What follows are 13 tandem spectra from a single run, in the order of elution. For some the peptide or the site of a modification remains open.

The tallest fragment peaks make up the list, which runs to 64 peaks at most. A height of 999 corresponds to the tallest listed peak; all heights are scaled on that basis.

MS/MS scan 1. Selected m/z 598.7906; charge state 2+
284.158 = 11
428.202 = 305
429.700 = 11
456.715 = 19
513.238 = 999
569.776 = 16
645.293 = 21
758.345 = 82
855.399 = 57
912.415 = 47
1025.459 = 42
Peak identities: none
Peptide: no confident match

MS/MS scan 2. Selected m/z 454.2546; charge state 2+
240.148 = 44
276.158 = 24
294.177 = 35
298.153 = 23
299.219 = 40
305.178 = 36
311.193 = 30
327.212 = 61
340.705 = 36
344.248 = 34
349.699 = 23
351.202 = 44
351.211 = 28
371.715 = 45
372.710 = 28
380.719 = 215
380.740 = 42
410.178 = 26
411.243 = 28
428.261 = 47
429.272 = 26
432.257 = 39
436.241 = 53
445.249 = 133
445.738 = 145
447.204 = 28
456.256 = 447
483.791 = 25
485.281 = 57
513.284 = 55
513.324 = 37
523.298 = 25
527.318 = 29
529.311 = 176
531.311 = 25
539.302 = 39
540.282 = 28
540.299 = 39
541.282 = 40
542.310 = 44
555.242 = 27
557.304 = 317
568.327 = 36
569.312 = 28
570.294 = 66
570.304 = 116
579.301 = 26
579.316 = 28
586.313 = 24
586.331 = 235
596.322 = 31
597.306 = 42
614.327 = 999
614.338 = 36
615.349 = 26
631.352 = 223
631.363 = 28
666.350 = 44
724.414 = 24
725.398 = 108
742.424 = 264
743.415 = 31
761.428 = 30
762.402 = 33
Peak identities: [(294.177, "y2"), (351.202, "y3"), (428.261, "b4"), (557.304, "b5"), (614.327, "b6"), (742.424, "b7"), (371.715, "b7++"), (539.302, "b5-H2O"), (540.282, "b5-NH3"), (596.322, "b6-H2O"), (597.306, "b6-NH3"), (724.414, "b7-H2O"), (725.398, "b7-NH3"), (529.311, "a5"), (586.331, "a6"), (445.249, "p-H2O++"), (445.738, "p-NH3++")]
Peptide: RLSAEGKF
Conf.: 75%
Other contenders: anything else (confidence 25%)

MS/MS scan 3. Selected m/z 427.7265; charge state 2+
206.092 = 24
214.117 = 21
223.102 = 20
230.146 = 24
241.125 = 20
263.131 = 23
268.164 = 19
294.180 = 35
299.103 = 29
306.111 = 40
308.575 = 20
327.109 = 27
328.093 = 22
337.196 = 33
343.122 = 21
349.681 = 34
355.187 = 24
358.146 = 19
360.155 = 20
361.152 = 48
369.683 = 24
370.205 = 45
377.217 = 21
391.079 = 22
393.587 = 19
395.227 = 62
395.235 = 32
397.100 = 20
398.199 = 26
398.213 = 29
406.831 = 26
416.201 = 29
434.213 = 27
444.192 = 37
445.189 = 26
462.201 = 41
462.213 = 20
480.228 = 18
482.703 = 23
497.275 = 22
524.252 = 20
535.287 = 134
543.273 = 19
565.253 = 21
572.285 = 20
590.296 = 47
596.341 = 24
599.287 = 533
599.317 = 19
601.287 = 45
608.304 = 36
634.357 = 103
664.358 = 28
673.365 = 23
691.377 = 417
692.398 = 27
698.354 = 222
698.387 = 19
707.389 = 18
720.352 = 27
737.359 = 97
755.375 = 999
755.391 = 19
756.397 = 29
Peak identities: [(294.180, "y2"), (395.227, "y3"), (599.287, "y5"), (698.354, "y6"), (349.681, "y6++"), (755.375, "y7"), (377.217, "y3-H2O"), (524.252, "y4-H2O"), (535.287, "y5-CH4SO"), (634.357, "y6-CH4SO"), (691.377, "y7-CH4SO"), (737.359, "y7-H2O"), (497.275, "b6-CH4SO"), (214.117, "internal-GVG"), (306.111, "internal-GM[+15.9949]T"), (361.152, "internal-GVGM[+15.9949]")]
Peptide: VGVGM[+15.9949]TKF
Conf.: 99%
Other contenders: n/a

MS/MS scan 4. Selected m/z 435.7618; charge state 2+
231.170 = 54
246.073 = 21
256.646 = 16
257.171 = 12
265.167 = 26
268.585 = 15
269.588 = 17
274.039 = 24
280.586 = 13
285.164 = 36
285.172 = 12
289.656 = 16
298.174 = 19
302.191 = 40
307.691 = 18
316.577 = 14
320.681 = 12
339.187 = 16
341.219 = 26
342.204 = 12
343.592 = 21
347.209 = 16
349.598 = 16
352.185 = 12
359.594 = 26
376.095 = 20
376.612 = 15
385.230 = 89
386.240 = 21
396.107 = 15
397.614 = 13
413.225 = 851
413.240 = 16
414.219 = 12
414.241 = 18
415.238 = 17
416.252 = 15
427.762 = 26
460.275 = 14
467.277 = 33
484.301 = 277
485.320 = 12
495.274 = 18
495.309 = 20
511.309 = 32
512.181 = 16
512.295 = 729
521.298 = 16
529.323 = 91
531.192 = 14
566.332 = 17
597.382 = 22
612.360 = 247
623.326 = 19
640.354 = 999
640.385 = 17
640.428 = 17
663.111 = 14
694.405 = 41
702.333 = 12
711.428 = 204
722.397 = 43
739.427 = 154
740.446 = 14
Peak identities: [(231.170, "y2"), (285.164, "b3"), (413.225, "b4"), (512.295, "b5"), (256.646, "b5++"), (640.354, "b6"), (320.681, "b6++"), (739.427, "b7"), (341.219, "y3-H2O"), (342.204, "y3-NH3"), (495.274, "b5-NH3"), (623.326, "b6-NH3"), (722.397, "b7-NH3"), (257.171, "a3"), (385.230, "a4"), (484.301, "a5"), (612.360, "a6"), (711.428, "a7")]
Peptide: RGAQVQVL
Conf.: 85%
Other contenders: anything else (confidence 15%)

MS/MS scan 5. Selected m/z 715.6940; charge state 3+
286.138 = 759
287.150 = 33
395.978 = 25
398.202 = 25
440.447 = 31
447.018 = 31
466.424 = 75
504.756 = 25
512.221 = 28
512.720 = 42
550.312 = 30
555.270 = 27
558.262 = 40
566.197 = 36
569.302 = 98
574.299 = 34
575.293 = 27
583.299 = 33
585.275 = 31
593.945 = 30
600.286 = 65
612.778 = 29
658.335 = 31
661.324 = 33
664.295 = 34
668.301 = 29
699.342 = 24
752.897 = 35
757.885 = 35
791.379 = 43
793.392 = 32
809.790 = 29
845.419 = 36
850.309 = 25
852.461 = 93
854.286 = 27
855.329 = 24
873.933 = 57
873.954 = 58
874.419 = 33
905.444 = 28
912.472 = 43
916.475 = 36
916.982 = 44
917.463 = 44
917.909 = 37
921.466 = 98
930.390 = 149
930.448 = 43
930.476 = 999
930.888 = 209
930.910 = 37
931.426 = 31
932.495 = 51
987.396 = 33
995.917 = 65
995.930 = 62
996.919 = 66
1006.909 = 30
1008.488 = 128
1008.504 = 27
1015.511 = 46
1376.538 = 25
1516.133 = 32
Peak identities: none
Peptide: no reliable match

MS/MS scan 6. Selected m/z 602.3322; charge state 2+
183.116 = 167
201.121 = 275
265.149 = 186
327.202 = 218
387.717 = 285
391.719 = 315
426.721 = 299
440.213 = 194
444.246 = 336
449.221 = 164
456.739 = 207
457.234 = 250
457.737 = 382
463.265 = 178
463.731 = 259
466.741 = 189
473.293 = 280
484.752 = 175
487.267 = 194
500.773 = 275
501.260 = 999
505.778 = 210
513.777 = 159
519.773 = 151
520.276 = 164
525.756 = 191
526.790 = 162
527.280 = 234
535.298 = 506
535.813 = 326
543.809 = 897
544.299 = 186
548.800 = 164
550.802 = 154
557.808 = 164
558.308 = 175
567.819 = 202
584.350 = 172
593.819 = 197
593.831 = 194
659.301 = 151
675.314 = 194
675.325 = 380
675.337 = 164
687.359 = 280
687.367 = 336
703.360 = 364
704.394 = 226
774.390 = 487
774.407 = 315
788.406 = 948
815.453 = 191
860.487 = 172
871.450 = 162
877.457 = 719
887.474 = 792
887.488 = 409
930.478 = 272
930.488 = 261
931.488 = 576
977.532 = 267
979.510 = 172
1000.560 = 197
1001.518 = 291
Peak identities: [(877.457, "y8"), (327.202, "b3"), (584.350, "b5"), (687.359, "b6"), (815.453, "b7"), (930.478, "b8"), (1001.518, "b9"), (501.260, "b9++"), (557.808, "b10++"), (456.739, "b8-H2O++"), (457.234, "b8-NH3++"), (548.800, "b10-H2O++"), (593.819, "p-NH3++"), (558.308, "b10++ iso1")]
Peptide: NLVTRCKDALA
Conf.: 95%
Other contenders: n/a

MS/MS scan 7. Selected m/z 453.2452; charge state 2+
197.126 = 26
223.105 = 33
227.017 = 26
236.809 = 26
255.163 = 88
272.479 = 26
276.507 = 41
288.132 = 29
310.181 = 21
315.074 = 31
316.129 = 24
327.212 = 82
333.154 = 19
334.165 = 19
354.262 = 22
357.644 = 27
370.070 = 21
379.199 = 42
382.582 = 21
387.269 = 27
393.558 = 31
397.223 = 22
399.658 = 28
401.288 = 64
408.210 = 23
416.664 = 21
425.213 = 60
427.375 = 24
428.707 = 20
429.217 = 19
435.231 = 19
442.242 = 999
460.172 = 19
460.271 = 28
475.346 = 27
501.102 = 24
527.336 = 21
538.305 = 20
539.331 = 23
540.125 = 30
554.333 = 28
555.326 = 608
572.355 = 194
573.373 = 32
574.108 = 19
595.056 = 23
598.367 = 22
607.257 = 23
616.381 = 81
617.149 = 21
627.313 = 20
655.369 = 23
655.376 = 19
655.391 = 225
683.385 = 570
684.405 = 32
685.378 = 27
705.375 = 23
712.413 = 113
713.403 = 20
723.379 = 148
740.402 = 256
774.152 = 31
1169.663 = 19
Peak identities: [(223.105, "y2"), (327.212, "b3"), (442.242, "b4"), (555.326, "b5"), (683.385, "b6"), (740.402, "b7"), (333.154, "y3-H2O"), (310.181, "b3-NH3"), (425.213, "b4-NH3"), (538.305, "b5-NH3"), (723.379, "b7-NH3"), (655.391, "a6"), (712.413, "a7")]
Peptide: RGLDLQGF
Conf.: 95%
Other contenders: n/a

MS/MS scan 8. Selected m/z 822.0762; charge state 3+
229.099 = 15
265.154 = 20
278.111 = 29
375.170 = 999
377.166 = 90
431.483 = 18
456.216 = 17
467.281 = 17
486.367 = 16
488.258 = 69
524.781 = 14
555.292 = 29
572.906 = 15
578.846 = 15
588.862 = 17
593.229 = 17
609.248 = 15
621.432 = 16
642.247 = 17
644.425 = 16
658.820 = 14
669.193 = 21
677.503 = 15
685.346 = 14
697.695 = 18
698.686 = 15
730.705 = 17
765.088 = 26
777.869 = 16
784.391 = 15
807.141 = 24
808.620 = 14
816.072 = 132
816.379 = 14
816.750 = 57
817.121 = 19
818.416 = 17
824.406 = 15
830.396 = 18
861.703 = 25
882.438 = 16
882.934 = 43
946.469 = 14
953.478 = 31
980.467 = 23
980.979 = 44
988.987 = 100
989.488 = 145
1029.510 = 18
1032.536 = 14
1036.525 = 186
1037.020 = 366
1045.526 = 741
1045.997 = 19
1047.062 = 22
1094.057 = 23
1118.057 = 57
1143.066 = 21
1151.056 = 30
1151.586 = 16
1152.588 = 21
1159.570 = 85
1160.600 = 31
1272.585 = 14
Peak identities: [(375.170, "y3"), (488.258, "y4"), (882.438, "y16++"), (946.469, "y17++"), (1118.057, "y20++"), (524.781, "b9++"), (953.478, "b17++"), (988.987, "b18++"), (1045.526, "b19++"), (1094.057, "b20++"), (1159.570, "b21++"), (830.396, "b15-H2O++"), (980.467, "b18-NH3++"), (1036.525, "b19-H2O++"), (1037.020, "b19-NH3++"), (1151.056, "b21-NH3++"), (816.072, "p-H2O+++"), (229.099, "internal-PM"), (989.488, "b18++ iso1")]
Peptide: QTTELQPLHGEESRADIAIPMQ
Conf.: 90%
Other contenders: n/a

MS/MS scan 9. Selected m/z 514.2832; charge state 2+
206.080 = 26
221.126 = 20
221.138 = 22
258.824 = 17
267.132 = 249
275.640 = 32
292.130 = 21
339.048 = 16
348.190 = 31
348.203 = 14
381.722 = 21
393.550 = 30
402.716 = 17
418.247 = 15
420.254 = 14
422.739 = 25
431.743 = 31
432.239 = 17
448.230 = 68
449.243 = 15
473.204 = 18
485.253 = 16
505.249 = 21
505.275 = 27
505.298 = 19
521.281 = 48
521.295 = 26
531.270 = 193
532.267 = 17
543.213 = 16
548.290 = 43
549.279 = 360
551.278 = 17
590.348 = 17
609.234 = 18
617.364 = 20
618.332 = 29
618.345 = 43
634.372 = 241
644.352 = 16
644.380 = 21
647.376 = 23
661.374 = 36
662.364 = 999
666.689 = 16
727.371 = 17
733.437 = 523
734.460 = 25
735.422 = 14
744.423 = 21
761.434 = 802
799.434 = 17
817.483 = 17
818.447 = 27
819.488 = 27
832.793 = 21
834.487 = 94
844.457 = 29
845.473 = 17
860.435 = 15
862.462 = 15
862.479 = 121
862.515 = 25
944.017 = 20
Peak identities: [(267.132, "y2"), (448.230, "b4"), (549.279, "b5"), (662.364, "b6"), (761.434, "b7"), (862.479, "b8"), (431.743, "b8++"), (348.190, "y3-H2O"), (531.270, "b5-H2O"), (644.352, "b6-H2O"), (422.739, "b8-H2O++"), (521.281, "a5"), (634.372, "a6"), (733.437, "a7"), (834.487, "a8"), (505.275, "p-H2O++"), (292.130, "internal-GAY"), (449.243, "internal-AYTL")]
Peptide: RGAYTLVTF
Conf.: 90%
Other contenders: n/a

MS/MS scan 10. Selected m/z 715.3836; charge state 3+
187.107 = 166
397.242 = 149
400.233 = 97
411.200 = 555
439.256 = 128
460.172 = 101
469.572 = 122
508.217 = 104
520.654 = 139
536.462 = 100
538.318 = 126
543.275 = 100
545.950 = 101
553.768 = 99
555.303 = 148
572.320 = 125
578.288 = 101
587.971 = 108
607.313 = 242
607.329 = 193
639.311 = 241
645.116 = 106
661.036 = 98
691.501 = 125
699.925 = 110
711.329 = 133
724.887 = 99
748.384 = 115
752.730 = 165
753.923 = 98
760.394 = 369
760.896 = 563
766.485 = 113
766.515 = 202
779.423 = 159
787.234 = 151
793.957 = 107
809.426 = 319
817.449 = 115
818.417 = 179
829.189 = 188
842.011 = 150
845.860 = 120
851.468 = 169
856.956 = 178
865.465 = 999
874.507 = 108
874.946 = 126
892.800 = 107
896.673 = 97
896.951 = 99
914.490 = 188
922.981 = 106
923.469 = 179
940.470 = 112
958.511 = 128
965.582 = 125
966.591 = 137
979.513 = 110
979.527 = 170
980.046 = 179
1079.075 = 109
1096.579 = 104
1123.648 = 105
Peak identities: [(187.107, "y2"), (397.242, "y4"), (766.485, "y7"), (965.582, "y9"), (817.449, "y15++"), (958.511, "y18++"), (639.311, "b6"), (922.981, "b17++"), (979.527, "b18++"), (439.256, "y8-NH3++"), (818.417, "b8-NH3"), (966.591, "y9 iso1")]
Peptide: DLPGQQPVSEQAQQKLPLPA
Conf.: 90%
Other contenders: n/a

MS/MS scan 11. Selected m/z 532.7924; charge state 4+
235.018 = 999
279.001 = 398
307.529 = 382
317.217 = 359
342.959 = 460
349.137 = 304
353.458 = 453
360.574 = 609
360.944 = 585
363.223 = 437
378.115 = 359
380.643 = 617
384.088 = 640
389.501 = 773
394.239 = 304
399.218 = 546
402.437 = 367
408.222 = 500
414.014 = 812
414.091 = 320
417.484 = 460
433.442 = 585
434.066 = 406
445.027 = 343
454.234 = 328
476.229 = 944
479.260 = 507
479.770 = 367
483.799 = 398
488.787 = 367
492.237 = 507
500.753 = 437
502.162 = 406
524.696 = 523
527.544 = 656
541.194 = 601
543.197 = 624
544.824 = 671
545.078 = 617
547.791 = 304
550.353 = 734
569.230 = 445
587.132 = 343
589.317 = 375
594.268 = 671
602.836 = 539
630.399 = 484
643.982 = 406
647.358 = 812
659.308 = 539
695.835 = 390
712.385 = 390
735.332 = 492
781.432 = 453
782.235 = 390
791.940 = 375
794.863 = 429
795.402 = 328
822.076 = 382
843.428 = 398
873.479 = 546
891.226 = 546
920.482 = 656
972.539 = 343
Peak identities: [(630.399, "y5"), (544.824, "y9++"), (781.432, "y14++"), (454.234, "b5"), (479.770, "y8-NH3++")]
Peptide: DLPGALSALSDLHAHKLRVD
Conf.: 90%
Other contenders: n/a

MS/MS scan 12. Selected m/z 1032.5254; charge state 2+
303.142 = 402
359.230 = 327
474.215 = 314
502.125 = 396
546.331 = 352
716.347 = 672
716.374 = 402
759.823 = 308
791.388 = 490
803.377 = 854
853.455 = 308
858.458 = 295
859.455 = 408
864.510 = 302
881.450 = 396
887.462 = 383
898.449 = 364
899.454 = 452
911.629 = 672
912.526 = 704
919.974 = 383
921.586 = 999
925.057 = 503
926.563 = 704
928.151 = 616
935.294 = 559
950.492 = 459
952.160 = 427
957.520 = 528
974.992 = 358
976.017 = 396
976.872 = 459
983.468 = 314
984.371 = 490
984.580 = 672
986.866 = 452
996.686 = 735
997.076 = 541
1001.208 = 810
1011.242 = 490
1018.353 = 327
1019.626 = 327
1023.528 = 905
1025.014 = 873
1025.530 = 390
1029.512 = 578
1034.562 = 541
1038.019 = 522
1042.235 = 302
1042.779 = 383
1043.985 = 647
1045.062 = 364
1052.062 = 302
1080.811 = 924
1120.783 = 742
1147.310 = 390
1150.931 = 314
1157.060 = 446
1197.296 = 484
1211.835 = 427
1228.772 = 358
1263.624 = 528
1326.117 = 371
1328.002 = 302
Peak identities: [(474.215, "b5"), (716.347, "b7"), (803.377, "b8"), (887.462, "b16++"), (791.388, "y7-NH3"), (898.449, "b9-H2O"), (1023.528, "p-H2O++")]
Peptide: DLSGTLESIPDKLKEFGNT
Conf.: 60%
Other contenders: anything else (confidence 40%)

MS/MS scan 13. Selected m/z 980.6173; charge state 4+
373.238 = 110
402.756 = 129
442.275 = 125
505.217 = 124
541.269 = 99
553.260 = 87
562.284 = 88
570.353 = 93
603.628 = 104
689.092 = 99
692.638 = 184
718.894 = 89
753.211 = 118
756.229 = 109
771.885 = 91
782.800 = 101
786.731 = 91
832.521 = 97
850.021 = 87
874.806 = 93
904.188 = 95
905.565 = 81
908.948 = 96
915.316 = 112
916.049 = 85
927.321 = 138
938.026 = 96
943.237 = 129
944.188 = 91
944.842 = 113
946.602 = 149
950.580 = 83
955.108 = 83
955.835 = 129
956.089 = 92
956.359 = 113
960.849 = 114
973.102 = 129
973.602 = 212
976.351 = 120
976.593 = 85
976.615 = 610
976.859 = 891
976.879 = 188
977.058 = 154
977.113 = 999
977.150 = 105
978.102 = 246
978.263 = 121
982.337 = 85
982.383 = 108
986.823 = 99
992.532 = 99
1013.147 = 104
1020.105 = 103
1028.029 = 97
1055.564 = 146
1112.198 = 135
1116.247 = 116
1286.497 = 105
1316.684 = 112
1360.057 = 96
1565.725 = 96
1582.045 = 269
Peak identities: none
Peptide: unidentified

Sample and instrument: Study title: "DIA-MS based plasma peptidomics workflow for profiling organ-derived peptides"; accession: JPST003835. Sample species: Mus musculus. The study builds a DIA-MS peptidomics workflow for mouse plasma, using organ-derived peptides to make empirical spectral libraries. Peptide extracts from plasma and eleven organs were acquired by DDA and DIA, used to build libraries, and then applied to plasma DIA data. Conditions of this sample: material: plasma; extract: endogenous peptide extract. Digestion: none; peptides measured without protease treatment. Run on timsTOF HT.